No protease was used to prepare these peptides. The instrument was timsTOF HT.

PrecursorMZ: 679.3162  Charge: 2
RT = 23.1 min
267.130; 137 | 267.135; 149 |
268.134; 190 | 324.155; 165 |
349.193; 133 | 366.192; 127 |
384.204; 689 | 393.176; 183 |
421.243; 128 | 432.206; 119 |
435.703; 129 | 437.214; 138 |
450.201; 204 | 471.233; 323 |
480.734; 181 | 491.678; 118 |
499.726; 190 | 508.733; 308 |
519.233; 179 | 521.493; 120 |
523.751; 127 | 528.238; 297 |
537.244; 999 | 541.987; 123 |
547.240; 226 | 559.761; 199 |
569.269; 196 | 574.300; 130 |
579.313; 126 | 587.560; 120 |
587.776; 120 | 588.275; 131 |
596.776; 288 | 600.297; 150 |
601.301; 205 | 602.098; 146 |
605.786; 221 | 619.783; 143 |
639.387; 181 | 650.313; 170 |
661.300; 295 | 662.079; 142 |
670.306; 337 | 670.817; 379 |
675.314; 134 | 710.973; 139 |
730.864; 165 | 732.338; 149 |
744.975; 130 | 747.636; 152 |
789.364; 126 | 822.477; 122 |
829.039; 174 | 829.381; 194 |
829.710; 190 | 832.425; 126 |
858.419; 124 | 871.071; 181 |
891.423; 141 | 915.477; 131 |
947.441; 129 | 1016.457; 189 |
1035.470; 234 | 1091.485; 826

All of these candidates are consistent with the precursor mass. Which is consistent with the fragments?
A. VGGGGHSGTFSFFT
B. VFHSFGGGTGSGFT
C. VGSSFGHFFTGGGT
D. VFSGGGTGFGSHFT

Candidate B.

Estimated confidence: high, 99%
Annotation:
267.135  y(2)
324.155  y(3)
366.192  b(3)-H2O
384.204  b(3)
393.176  y(4)-H2O
450.201  y(5)-H2O
471.233  b(4)
508.733  b(11)-H2O++
519.233  int(FHSF)
537.244  b(12)-H2O++
547.240  y(12)-H2O++
600.297  b(5)-H2O
619.783  b(13)++
670.306  parent-H2O++
675.314  b(6)
732.338  b(7)
789.364  b(8)
947.441  b(10)
1016.457  b(11)-H2O
1091.485  b(12)